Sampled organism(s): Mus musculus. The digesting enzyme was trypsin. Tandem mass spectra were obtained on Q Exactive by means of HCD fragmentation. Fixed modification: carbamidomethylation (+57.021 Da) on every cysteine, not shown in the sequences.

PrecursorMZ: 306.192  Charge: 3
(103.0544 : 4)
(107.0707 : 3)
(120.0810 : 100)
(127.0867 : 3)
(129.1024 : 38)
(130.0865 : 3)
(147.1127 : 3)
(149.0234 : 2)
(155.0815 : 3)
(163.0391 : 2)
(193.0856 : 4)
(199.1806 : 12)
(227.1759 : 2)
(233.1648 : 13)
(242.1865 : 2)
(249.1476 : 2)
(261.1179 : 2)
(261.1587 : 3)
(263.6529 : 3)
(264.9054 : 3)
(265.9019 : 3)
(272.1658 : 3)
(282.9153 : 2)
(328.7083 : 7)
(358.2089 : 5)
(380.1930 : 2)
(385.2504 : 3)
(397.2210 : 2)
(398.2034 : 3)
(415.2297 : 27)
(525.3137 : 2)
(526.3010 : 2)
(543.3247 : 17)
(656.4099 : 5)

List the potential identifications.
FLLKGPNK
Posterior probability: 99%

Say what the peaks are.
y1: 147.1127
y3: 358.2089
y4: 415.2297
y5: 543.3247
y5 2+: 272.1658
y7 2+: 385.2504
b2: 261.1587
b6: 656.4099
b6 2+: 328.7083
y1-H2O: 129.1024
y1-NH3: 130.0865
y4-H2O: 397.2210
y4-NH3: 398.2034
y5-NH3: 526.3010
y5-NH3 2+: 263.6529
a2: 233.1648
internal GP-CO: 127.0867
internal GP: 155.0815
internal LL-CO: 199.1806
internal LL: 227.1759
internal LK: 242.1865
imm(F): 120.0810

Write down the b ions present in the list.
b2 and b6.

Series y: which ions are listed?
y1, y3, y4, y5 and y7.

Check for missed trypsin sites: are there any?
1, on the C-terminal side of K4.

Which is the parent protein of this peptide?
Complement factor H (Cfh, P06909), residues 662 to 669; the same sequence is also encoded elsewhere (other genes: 1).